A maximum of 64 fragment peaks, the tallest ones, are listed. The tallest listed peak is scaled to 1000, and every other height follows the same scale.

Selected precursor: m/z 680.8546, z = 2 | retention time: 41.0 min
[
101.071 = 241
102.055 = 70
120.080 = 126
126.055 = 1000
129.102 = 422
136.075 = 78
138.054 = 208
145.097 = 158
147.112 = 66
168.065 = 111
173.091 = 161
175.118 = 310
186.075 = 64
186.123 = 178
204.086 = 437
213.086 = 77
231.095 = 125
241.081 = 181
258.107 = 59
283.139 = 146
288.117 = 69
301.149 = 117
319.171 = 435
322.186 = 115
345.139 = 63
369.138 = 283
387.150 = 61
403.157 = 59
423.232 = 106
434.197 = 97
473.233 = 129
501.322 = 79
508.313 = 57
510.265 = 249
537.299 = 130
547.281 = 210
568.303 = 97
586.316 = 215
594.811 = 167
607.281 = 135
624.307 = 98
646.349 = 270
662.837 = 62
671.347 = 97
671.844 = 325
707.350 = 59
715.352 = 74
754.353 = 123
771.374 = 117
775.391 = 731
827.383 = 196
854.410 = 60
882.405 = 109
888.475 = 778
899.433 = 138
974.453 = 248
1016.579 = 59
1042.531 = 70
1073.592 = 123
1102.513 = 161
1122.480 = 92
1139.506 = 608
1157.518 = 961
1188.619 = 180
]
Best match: TADGKIEVLDGSR 0.99
Elemental formula: C56H97N17O22
Theoretical neutral mass: 1359.6994 Da
Precursor mass error: -3.5 ppm
Intensity explained: 39%
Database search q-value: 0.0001
Neutral mass: 1359.695 Da
Order not fixed by the main ion series: T1-A2, G11-S12
Annotation:
[
101.071 = 241 <?>
102.055 = 70 <E immonium>
120.080 = 126 <?>
126.055 = 1000 <?>
129.102 = 422 <?>
136.075 = 78 <?>
138.054 = 208 <?>
145.097 = 158 <a2>
147.112 = 66 <?>
168.065 = 111 <?>
173.091 = 161 <b2>
175.118 = 310 <y1>
186.075 = 64 <?>
186.123 = 178 <?>
204.086 = 437 <?>
213.086 = 77 <?>
231.095 = 125 <?>
241.081 = 181 <?>
258.107 = 59 <?>
283.139 = 146 <?>
288.117 = 69 <b3>
301.149 = 117 <internal-DGK>
319.171 = 435 <y3>
322.186 = 115 <?>
345.139 = 63 <b4>
369.138 = 283 <?>
387.150 = 61 <?>
403.157 = 59 <?>
423.232 = 106 <?>
434.197 = 97 <y4>
473.233 = 129 <b5>
501.322 = 79 <?>
508.313 = 57 <?>
510.265 = 249 <?>
537.299 = 130 <y10++>
547.281 = 210 <y5>
568.303 = 97 <b6-H2O>
586.316 = 215 <b6>
594.811 = 167 <y11++>
607.281 = 135 <?>
624.307 = 98 <?>
646.349 = 270 <y6>
662.837 = 62 <?>
671.347 = 97 <?>
671.844 = 325 <parent-H2O++>
707.350 = 59 <?>
715.352 = 74 <b7>
754.353 = 123 <?>
771.374 = 117 <?>
775.391 = 731 <y7>
827.383 = 196 <?>
854.410 = 60 <?>
882.405 = 109 <?>
888.475 = 778 <y8>
899.433 = 138 <?>
974.453 = 248 <?>
1016.579 = 59 <?>
1042.531 = 70 <b10>
1073.592 = 123 <y10>
1102.513 = 161 <?>
1122.480 = 92 <?>
1139.506 = 608 <?>
1157.518 = 961 <?>
1188.619 = 180 <y11>
]

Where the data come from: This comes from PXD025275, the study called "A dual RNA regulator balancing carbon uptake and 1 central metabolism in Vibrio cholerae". The sample is from Vibrio cholerae O1 biovar El Tor str. N16961. Co-immunoprecipitation proteomics to identify proteins binding the small protein VcdP in Vibrio cholerae. Wild-type cells carrying an empty vector control or a SPA-tagged VcdP over-expression plasmid were pulled down with anti-FLAG antibody, in three replicates each. Conditions of this sample: material: cell lysate immunoprecipitate; genotype: wild type with SPA-tagged vcdP over-expression plasmid; treatment: anti-FLAG pull-down; medium: LB; time: mid-log phase. The proteins had been digested by trypsin. The mass spectrometer used was Q Exactive Plus, with HCD as the fragmentation method.